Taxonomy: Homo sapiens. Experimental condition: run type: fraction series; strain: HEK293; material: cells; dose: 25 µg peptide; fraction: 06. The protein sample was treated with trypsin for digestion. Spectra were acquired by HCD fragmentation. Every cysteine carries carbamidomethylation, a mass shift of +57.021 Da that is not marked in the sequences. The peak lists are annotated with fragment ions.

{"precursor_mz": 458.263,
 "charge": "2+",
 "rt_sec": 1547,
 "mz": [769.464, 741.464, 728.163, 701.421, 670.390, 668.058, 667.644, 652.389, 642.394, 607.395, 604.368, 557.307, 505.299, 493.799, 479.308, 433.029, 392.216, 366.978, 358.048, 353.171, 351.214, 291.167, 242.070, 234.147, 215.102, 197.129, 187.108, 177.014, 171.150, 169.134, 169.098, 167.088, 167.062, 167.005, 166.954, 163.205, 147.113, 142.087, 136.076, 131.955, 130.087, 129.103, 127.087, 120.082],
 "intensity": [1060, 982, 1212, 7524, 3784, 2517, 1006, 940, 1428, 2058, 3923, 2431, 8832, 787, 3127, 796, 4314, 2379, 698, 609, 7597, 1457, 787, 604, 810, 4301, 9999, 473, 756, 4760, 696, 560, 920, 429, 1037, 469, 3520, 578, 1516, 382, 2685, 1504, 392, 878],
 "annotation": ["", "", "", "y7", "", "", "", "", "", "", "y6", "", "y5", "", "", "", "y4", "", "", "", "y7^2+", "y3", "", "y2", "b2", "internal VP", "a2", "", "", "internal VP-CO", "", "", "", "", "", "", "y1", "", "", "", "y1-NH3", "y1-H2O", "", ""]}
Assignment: N[+0.9840]VPVITGSK (99%)
Formula: C40H70N10O14
Calculated monoisotopic mass: 914.5073 Da
Bonds covered: 7 of 8
Source protein: Prohibitin 1 (PHB1, P35232)
Precursor neutral mass: 914.511 Da
Order not shown by the fragments: N1-V2